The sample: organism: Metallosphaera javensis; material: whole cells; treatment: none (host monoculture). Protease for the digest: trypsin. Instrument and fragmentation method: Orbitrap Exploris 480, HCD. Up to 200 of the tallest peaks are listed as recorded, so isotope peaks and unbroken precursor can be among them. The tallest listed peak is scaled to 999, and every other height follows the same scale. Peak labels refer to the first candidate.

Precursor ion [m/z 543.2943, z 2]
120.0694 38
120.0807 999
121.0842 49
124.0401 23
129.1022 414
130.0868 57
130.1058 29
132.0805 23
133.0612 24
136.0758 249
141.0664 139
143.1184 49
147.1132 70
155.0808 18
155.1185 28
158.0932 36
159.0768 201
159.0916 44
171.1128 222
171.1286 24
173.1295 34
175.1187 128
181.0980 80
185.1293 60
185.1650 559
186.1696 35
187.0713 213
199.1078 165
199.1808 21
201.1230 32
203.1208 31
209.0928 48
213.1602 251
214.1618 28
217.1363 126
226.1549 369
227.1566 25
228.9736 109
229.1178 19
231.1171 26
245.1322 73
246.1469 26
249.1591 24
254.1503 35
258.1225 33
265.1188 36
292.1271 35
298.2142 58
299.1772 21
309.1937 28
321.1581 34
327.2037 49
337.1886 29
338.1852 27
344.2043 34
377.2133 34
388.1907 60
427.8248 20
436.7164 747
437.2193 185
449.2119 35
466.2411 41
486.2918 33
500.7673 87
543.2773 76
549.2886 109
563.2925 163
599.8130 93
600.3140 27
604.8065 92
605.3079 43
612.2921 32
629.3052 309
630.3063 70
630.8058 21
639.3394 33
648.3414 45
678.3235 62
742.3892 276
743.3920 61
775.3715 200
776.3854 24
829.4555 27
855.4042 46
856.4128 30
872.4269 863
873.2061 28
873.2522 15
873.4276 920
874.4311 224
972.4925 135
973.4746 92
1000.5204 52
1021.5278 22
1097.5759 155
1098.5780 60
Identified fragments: imm(Y) at 136.0758 | y1-NH3+ at 158.0932 | y1+ at 175.1187 | a2+ at 185.1650 | a2+ iso1 at 186.1696 | b2+ at 213.1602 | b2+ iso1 at 214.1618 | y2-NH3+ at 321.1581 | y2+ at 338.1852 | b3+ at 344.2043 | y3-NH3+ at 449.2119 | y3+ at 466.2411 | y4+ at 629.3052 | y4+ iso1 at 630.3063 | y5+ at 742.3892 | y5+ iso1 at 743.3920 | y6+ at 873.4276 | y6+ iso1 at 874.4311 | y7+ at 972.4925
Putative peptide: IVMIYQYR
Certainty: confident
Modifications: none | Elemental formula: C51H80N12O12S | Calculated mass: 1084.5739 Da | Mass error: +0.1 ppm | Intensity explained: 31%